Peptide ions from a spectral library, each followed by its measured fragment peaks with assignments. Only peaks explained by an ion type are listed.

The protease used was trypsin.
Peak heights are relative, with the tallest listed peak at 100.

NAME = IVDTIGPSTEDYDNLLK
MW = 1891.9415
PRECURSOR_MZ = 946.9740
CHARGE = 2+
pic 316.146 intensité 1 [int. VDT]
pic 328.184 intensité 6 [b3]
pic 387.183 intensité 2 [int. DTIG]
pic 411.217 intensité 15 [b4-H2O]
pic 429.228 intensité 42 [b4]
pic 487.319 intensité 4 [y4]
pic 514.320 intensité 13 [a5]
pic 524.302 intensité 22 [b5-H2O]
pic 542.312 intensité 36 [b5]
pic 571.339 intensité 6 [a6]
pic 581.323 intensité 10 [b6-H2O]
pic 599.332 intensité 22 [b6]
pic 647.807 intensité 2 [y11++]
pic 648.313 intensité 3 [y11++ 13C]
pic 676.315 intensité 8 [y12++]
pic 765.409 intensité 8 [y6]
pic 774.387 intensité 2 [y14-H2O++]
pic 783.427 intensité 4 [b8]
pic 832.389 intensité 4 [y15-NH3++]
pic 880.430 intensité 2 [y7]
pic 937.969 intensité 5 [parent-H2O++]
pic 1009.495 intensité 2 [y8]
pic 1294.622 intensité 9 [y11]
pic 1351.639 intensité 6 [y12]
pic 1464.716 intensité 5 [y13]
pic 1565.750 intensité 8 [y14]
pic 1680.791 intensité 13 [y15]
pic 1761.852 intensité 5 [y16-H2O]
pic 1892.944 intensité 100 [parent]
$$$$
Chance of being right: 0.99

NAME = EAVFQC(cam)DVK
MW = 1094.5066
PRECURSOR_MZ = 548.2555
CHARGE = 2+
pic 201.082 intensité 1 [b2]
pic 246.177 intensité 4 [y2]
pic 276.130 intensité 3 [int. FQ]
pic 282.140 intensité 5 [b3-H2O]
pic 300.151 intensité 6 [b3]
pic 361.200 intensité 1 [y3]
pic 390.171 intensité 3 [y6-NH3++]
pic 404.118 intensité 5 [int. QC(cam)D]
pic 429.206 intensité 3 [b4-H2O]
pic 448.213 intensité 5 [y7++]
pic 503.220 intensité 2 [y4-H2O]
pic 521.233 intensité 32 [y4]
pic 551.189 intensité 8 [int. FQC(cam)D]
pic 557.270 intensité 2 [b5-H2O]
pic 575.276 intensité 1 [b5]
pic 631.280 intensité 4 [y5-H2O]
pic 632.266 intensité 17 [y5-NH3]
pic 649.290 intensité 40 [y5]
pic 779.338 intensité 3 [y6-NH3]
pic 796.360 intensité 100 [y6]
pic 895.429 intensité 16 [y7]
pic 966.462 intensité 4 [y8]
$$$$
Chance of being right: 0.99